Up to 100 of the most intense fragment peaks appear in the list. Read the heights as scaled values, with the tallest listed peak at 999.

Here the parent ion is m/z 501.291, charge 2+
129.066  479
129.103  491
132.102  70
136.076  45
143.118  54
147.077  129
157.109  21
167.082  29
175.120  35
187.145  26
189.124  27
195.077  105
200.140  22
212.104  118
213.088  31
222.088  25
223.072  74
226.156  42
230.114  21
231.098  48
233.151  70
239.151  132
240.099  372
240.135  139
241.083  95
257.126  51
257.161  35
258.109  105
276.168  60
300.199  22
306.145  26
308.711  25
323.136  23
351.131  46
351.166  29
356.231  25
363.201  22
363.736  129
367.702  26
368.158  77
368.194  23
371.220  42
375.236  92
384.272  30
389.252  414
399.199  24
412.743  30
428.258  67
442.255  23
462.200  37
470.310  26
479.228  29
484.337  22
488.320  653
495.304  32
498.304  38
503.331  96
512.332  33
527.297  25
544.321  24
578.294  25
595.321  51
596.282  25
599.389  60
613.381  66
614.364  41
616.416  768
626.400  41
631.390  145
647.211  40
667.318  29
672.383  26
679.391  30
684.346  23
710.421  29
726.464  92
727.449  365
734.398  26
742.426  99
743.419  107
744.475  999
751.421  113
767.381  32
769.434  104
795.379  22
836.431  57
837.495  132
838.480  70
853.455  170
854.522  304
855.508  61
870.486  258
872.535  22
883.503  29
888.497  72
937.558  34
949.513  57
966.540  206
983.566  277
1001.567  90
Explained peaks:
* 132.102 = y1 +I
* 233.151 = y2 +T
* 389.252 = y3 +R
* 488.320 = y4 +V
* 616.416 = y5 +K
* 308.711 = y5++
* 744.475 = y6 +Q
* 872.535 = y7 +Q
* 258.109 = b2 +EQ
* 769.434 = b6
* 870.486 = b7 +T
* 470.310 = y4-H2O
* 599.389 = y5-NH3
* 300.199 = y5-NH3++
* 726.464 = y6-H2O
* 727.449 = y6-NH3
* 363.736 = y6-H2O++
* 854.522 = y7-H2O
* 855.508 = y7-NH3
* 428.258 = y7-NH3++
* 240.099 = b2-H2O
* 241.083 = b2-NH3
* 368.158 = b3-H2O
* 595.321 = b5-H2O
* 751.421 = b6-H2O
* 853.455 = b7-NH3
* 230.114 = a2
* 257.126 = internal QQ
* 257.161 = internal QK
* 356.231 = internal QKV
* 384.272 = internal KVR
* 512.332 = internal QKVR
Top hit: EQQKVRTI (99%)
Modified residues: none | Matched intensity: 55% | Bond coverage: 7 of 7 | Protein match: Splicing factor 3B subunit 1 (SF3B1, O75533) | Residues: 697-704 | Measured neutral mass: 1000.567 Da | Residues whose order the peaks leave open: none

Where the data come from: The sample analysed here came from Homo sapiens. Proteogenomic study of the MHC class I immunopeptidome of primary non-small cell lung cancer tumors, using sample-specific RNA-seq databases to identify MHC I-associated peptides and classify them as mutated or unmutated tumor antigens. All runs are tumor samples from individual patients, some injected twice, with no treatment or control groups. The peptides were analyzed without enzymatic digestion. Instrument used: orbitrap.